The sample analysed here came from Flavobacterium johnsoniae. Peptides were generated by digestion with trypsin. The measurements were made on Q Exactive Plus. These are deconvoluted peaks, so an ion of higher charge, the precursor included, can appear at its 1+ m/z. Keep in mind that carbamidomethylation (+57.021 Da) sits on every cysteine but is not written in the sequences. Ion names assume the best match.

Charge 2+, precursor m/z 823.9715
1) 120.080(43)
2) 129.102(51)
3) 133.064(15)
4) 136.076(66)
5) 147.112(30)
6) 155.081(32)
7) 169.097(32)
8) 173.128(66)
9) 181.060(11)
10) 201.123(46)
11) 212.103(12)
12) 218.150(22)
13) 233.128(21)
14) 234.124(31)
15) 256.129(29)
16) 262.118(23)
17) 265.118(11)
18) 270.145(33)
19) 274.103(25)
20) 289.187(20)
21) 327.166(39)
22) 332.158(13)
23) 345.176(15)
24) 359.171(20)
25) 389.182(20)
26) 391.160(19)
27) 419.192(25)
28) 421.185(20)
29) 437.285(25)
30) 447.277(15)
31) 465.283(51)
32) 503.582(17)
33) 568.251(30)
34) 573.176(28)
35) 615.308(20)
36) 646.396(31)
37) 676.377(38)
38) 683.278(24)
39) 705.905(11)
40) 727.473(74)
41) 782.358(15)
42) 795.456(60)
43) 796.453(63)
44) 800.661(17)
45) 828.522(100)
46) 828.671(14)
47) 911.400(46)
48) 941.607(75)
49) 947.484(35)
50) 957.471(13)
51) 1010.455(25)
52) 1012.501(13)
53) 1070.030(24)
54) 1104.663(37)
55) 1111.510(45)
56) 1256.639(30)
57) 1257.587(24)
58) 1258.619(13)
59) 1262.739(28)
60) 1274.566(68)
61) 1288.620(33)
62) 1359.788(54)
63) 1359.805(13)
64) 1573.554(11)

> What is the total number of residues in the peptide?
Number of residues: 16.

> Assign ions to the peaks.
y1 (147.112) | y2 (218.150) | y7 (727.473) | y8 (828.522) | y9 (941.607) | y10 (1104.663) | y12 (1262.739) | y13 (1359.788) | b2 (201.123) | y1-H2O (129.102) | b3-H2O (270.145) | a2 (173.128) | internal PGT (256.129) | internal PGTY (419.192) | imm. Y (136.076)

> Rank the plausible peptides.
SISPGTYITPTVLVAK (confidence 99%)

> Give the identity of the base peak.
At m/z 828.522: y8, corresponding to the last 8 residues (TPTVLVAK), charge 1+.

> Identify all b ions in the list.
b2.

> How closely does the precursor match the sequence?
Theoretical m/z = 823.9718, thus error = -0.4 ppm.

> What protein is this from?
Efflux transporter periplasmic adaptor subunit (BKM63_17645, A0A1J7CGM5), residues 179 to 194 (shared; other genes: 1).